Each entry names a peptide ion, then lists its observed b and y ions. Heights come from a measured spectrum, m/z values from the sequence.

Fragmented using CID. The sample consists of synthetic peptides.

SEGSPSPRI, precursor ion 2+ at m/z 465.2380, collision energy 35
m/z 217.0819; abundance 0.23; assignment b2
m/z 274.1034; abundance 0.04; assignment b3
m/z 285.1739; abundance 0.05; assignment y5(2+)
m/z 357.2007; abundance 0.01; assignment y7(2+)
m/z 361.1354; abundance 0.44; assignment b4
m/z 385.2558; abundance 0.04; assignment y3
m/z 399.6907; abundance 0.02; assignment b8(2+)
m/z 472.2878; abundance 0.02; assignment y4
m/z 545.2202; abundance 0.01; assignment b6
m/z 569.3406; abundance 1.00; assignment y5
m/z 656.3726; abundance 0.05; assignment y6
m/z 713.3940; abundance 0.42; assignment y7

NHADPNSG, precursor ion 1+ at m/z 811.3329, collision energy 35
m/z 252.1091; abundance 0.14; assignment b2
m/z 323.1462; abundance 0.16; assignment b3
m/z 374.1670; abundance 0.18; assignment y4
m/z 438.1732; abundance 1.00; assignment b4
m/z 489.1940; abundance 0.11; assignment y5
m/z 535.2260; abundance 0.02; assignment b5
m/z 560.2311; abundance 0.07; assignment y6
m/z 649.2689; abundance 0.11; assignment b6
m/z 697.2900; abundance 0.13; assignment y7
m/z 736.3009; abundance 0.19; assignment b7

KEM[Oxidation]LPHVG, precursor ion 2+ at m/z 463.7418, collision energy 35
m/z 175.1077; abundance 0.06; assignment y2
m/z 312.1666; abundance 0.02; assignment y3
m/z 376.6916; abundance 1.00; assignment b6(2+)
m/z 405.1802; abundance 0.08; assignment b3
m/z 409.2194; abundance 0.11; assignment y4
m/z 426.2258; abundance 0.49; assignment b7(2+)
m/z 518.2643; abundance 0.06; assignment b4
m/z 522.3035; abundance 0.02; assignment y5
m/z 615.3171; abundance 0.03; assignment b5
m/z 669.3389; abundance 0.04; assignment y6
m/z 752.3760; abundance 0.24; assignment b6
m/z 798.3815; abundance 0.14; assignment y7

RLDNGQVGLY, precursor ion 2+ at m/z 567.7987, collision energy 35
m/z 182.0812; abundance 0.14; assignment y1
m/z 270.1924; abundance 0.03; assignment b2
m/z 295.1652; abundance 0.06; assignment y2
m/z 352.1867; abundance 0.11; assignment y3
m/z 385.2194; abundance 0.03; assignment b3
m/z 392.2090; abundance 0.02; assignment b7(2+)
m/z 420.7198; abundance 0.17; assignment b8(2+)
m/z 451.2551; abundance 0.15; assignment y4
m/z 477.2618; abundance 1.00; assignment b9(2+)
m/z 499.2623; abundance 0.01; assignment b4
m/z 556.2838; abundance 0.01; assignment b5
m/z 684.3423; abundance 0.15; assignment b6
m/z 783.4108; abundance 0.23; assignment b7
m/z 840.4323; abundance 0.19; assignment b8
m/z 953.5163; abundance 0.26; assignment b9

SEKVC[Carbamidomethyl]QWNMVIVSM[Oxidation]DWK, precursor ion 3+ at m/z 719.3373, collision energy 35
m/z 298.1309; abundance 0.05; assignment y4(2+)
m/z 333.1921; abundance 0.07; assignment y2
m/z 341.6469; abundance 0.03; assignment y5(2+)
m/z 345.1768; abundance 0.13; assignment b3
m/z 366.6709; abundance 0.02; assignment b6(2+)
m/z 391.1811; abundance 0.04; assignment y6(2+)
m/z 444.2453; abundance 0.05; assignment b4
m/z 447.7231; abundance 0.09; assignment y7(2+)
m/z 448.2191; abundance 0.14; assignment y3
m/z 459.7105; abundance 0.05; assignment b7(2+)
m/z 497.2573; abundance 0.06; assignment y8(2+)
m/z 516.7320; abundance 0.08; assignment b8(2+)
m/z 562.7776; abundance 0.07; assignment y9(2+)
m/z 582.2523; abundance 0.36; assignment b9(2+)
m/z 595.2545; abundance 0.32; assignment y4
m/z 604.2759; abundance 0.10; assignment b5
m/z 619.7990; abundance 0.06; assignment y10(2+)
m/z 631.7864; abundance 0.47; assignment b10(2+)
m/z 682.2865; abundance 0.58; assignment y5
m/z 688.3285; abundance 0.55; assignment b11(2+)
m/z 712.8387; abundance 0.02; assignment y11(2+)
m/z 732.3345; abundance 0.09; assignment b6
m/z 737.8627; abundance 0.18; assignment b12(2+)
m/z 776.8680; abundance 0.04; assignment y12(2+)
m/z 781.3549; abundance 0.85; assignment y6
m/z 854.8964; abundance 0.03; assignment b14(2+)
m/z 856.8833; abundance 0.03; assignment y13(2+)
m/z 894.4390; abundance 1.00; assignment y7
m/z 906.4175; abundance 0.07; assignment y14(2+)
m/z 912.4099; abundance 0.17; assignment b15(2+)
m/z 918.4138; abundance 0.11; assignment b7
m/z 970.4650; abundance 0.04; assignment y15(2+)
m/z 993.5074; abundance 0.27; assignment y8
m/z 1005.4495; abundance 0.27; assignment b16(2+)
m/z 1032.4568; abundance 0.04; assignment b8
m/z 1034.9863; abundance 0.02; assignment y16(2+)
m/z 1124.5479; abundance 0.05; assignment y9
m/z 1163.4972; abundance 0.08; assignment b9
m/z 1238.5908; abundance 0.03; assignment y10
m/z 1262.5657; abundance 0.10; assignment b10
m/z 1375.6497; abundance 0.01; assignment b11

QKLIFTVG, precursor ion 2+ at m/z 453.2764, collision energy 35
m/z 175.1077; abundance 0.16; assignment y2
m/z 257.1608; abundance 0.02; assignment b2
m/z 276.1554; abundance 0.11; assignment y3
m/z 366.2262; abundance 0.04; assignment b6(2+)
m/z 370.2449; abundance 0.04; assignment b3
m/z 389.2471; abundance 0.02; assignment y7(2+)
m/z 415.7604; abundance 1.00; assignment b7(2+)
m/z 423.2238; abundance 0.56; assignment y4
m/z 483.3289; abundance 0.27; assignment b4
m/z 536.3079; abundance 0.04; assignment y5
m/z 630.3973; abundance 0.09; assignment b5
m/z 649.3920; abundance 0.05; assignment y6
m/z 731.4450; abundance 0.25; assignment b6

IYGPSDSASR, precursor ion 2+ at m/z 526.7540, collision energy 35
m/z 277.1547; abundance 0.21; assignment b2
m/z 334.1761; abundance 0.08; assignment b3
m/z 388.6803; abundance 0.21; assignment y8(2+)
m/z 420.2201; abundance 0.04; assignment y4
m/z 470.2120; abundance 0.16; assignment y9(2+)
m/z 518.2609; abundance 0.11; assignment b5
m/z 535.2471; abundance 0.01; assignment y5
m/z 622.2791; abundance 0.03; assignment y6
m/z 633.2878; abundance 0.01; assignment b6
m/z 719.3318; abundance 0.15; assignment y7
m/z 720.3199; abundance 0.04; assignment b7
m/z 776.3533; abundance 1.00; assignment y8
m/z 939.4166; abundance 0.05; assignment y9

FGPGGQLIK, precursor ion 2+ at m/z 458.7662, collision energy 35
m/z 147.1128; abundance 0.02; assignment y1
m/z 205.0972; abundance 0.03; assignment b2
m/z 260.1969; abundance 0.01; assignment y2
m/z 356.7213; abundance 1.00; assignment y7(2+)
m/z 359.1714; abundance 0.01; assignment b4
m/z 385.2320; abundance 0.06; assignment y8(2+)
m/z 558.3610; abundance 0.03; assignment y5
m/z 615.3824; abundance 0.03; assignment y6
m/z 712.4352; abundance 0.08; assignment y7
m/z 769.4567; abundance 0.04; assignment y8
m/z 770.4196; abundance 0.06; assignment b8

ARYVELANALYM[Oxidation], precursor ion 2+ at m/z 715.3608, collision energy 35
m/z 228.1455; abundance 0.01; assignment b2
m/z 329.1166; abundance 0.51; assignment y2
m/z 366.7056; abundance 0.01; assignment b6(2+)
m/z 391.2088; abundance 0.02; assignment b3
m/z 442.2006; abundance 0.18; assignment y3
m/z 459.2456; abundance 0.02; assignment b8(2+)
m/z 490.2773; abundance 0.10; assignment b4
m/z 494.7642; abundance 0.07; assignment b9(2+)
m/z 513.2377; abundance 0.17; assignment y4
m/z 551.3062; abundance 0.08; assignment b10(2+)
m/z 619.3198; abundance 0.24; assignment b5
m/z 627.2807; abundance 0.27; assignment y5
m/z 632.8379; abundance 0.21; assignment b11(2+)
m/z 679.8423; abundance 0.06; assignment y11(2+)
m/z 698.3178; abundance 0.24; assignment y6
m/z 732.4039; abundance 0.21; assignment b6
m/z 803.4410; abundance 0.34; assignment b7
m/z 811.4019; abundance 0.12; assignment y7
m/z 917.4839; abundance 0.21; assignment b8
m/z 940.4445; abundance 0.10; assignment y8
m/z 988.5211; abundance 0.37; assignment b9
m/z 1039.5128; abundance 0.01; assignment y9
m/z 1101.6051; abundance 1.00; assignment b10
m/z 1202.5762; abundance 0.02; assignment y10
m/z 1264.6685; abundance 0.44; assignment b11

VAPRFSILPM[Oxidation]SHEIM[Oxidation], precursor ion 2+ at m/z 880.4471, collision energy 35
m/z 424.2667; abundance 0.07; assignment b4
m/z 491.2976; abundance 0.03; assignment b9(2+)
m/z 545.2388; abundance 0.07; assignment y4
m/z 571.3351; abundance 0.07; assignment b5
m/z 595.2832; abundance 0.03; assignment y10(2+)
m/z 632.2708; abundance 0.10; assignment y5
m/z 658.3671; abundance 0.07; assignment b6
m/z 668.8174; abundance 0.07; assignment y11(2+)
m/z 676.8608; abundance 0.10; assignment b12(2+)
m/z 741.3821; abundance 0.80; assignment b13(2+)
m/z 746.8680; abundance 0.07; assignment y12(2+)
m/z 771.4512; abundance 0.47; assignment b7
m/z 779.3062; abundance 0.13; assignment y6
m/z 795.3943; abundance 0.83; assignment y13(2+)
m/z 797.9241; abundance 1.00; assignment b14(2+)
m/z 830.9129; abundance 0.13; assignment y14(2+)
m/z 884.5353; abundance 0.37; assignment b8
m/z 981.5880; abundance 0.07; assignment b9
m/z 989.4431; abundance 0.23; assignment y8
m/z 1128.6234; abundance 0.10; assignment b10
m/z 1215.6554; abundance 0.07; assignment b11
m/z 1352.7144; abundance 0.07; assignment b12

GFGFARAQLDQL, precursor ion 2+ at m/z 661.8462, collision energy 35
m/z 205.0972; abundance 0.01; assignment b2
m/z 260.1605; abundance 0.09; assignment y2
m/z 262.1186; abundance 0.04; assignment b3
m/z 375.1874; abundance 0.16; assignment y3
m/z 409.1870; abundance 0.07; assignment b4
m/z 418.2141; abundance 0.02; assignment b8(2+)
m/z 457.7563; abundance 0.02; assignment y8(2+)
m/z 474.7561; abundance 0.04; assignment b9(2+)
m/z 480.2242; abundance 0.05; assignment b5
m/z 488.2715; abundance 0.25; assignment y4
m/z 531.2905; abundance 0.21; assignment y9(2+)
m/z 532.2696; abundance 0.16; assignment b10(2+)
m/z 559.8013; abundance 0.18; assignment y10(2+)
m/z 596.2989; abundance 1.00; assignment b11(2+)
m/z 616.3301; abundance 0.46; assignment y5
m/z 633.3355; abundance 0.25; assignment y11(2+)
m/z 636.3253; abundance 0.19; assignment b6
m/z 687.3672; abundance 0.08; assignment y6
m/z 707.3624; abundance 0.17; assignment b7
m/z 835.4210; abundance 0.66; assignment b8
m/z 843.4683; abundance 0.14; assignment y7
m/z 914.5054; abundance 0.22; assignment y8
m/z 948.5050; abundance 0.74; assignment b9
m/z 1061.5739; abundance 0.07; assignment y9
m/z 1063.5320; abundance 0.41; assignment b10
m/z 1118.5953; abundance 0.08; assignment y10
m/z 1191.5906; abundance 0.02; assignment b11

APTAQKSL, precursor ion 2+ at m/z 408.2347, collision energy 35
m/z 132.1019; abundance 0.08; assignment y1
m/z 169.0972; abundance 0.22; assignment b2
m/z 219.1339; abundance 0.15; assignment y2
m/z 270.1448; abundance 0.12; assignment b3
m/z 273.6659; abundance 0.05; assignment y5(2+)
m/z 324.1898; abundance 0.35; assignment y6(2+)
m/z 341.1819; abundance 0.10; assignment b4
m/z 342.6874; abundance 0.15; assignment b7(2+)
m/z 347.2289; abundance 0.10; assignment y3
m/z 372.7162; abundance 1.00; assignment y7(2+)
m/z 469.2405; abundance 0.08; assignment b5
m/z 475.2875; abundance 0.25; assignment y4
m/z 546.3246; abundance 0.32; assignment y5
m/z 597.3355; abundance 0.22; assignment b6
m/z 647.3723; abundance 0.62; assignment y6
m/z 684.3675; abundance 0.12; assignment b7